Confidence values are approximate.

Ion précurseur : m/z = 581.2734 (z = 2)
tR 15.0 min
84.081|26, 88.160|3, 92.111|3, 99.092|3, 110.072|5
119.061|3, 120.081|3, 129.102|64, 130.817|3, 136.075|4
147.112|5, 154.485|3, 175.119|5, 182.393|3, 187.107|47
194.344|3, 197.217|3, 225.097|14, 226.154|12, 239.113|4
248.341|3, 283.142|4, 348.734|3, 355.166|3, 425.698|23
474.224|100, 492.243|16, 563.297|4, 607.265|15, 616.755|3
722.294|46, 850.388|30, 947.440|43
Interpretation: DVPKDDESTR
Match probability: 0.99
Competing matches: none in contention
Modifications: none; Precursor error: +1.1 ppm; Cleavages seen: 6 of 9; Species: Mytilus edulis; Precursor neutral mass: 1160.532 Da; Order not fixed by the main ion series: D1-V2, E7-T9
Fragment annotation: 474.22 is y8++; 187.11 is a2; 722.29 is y6; 947.44 is y8; 850.39 is y7; 84.08 is imm K-NH3; 425.70 is y7++; 492.24 is y4; 607.27 is y5; 226.15 is internal PK; 175.12 is y1

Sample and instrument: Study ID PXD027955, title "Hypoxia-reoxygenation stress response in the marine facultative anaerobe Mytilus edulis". The sample was taken from Mytilus edulis. Sample details: material: digestive gland mitochondria; extract: phosphoprotein enrichment; treatment: normoxic control. Proteins were digested with trypsin. Recorded on Q Exactive.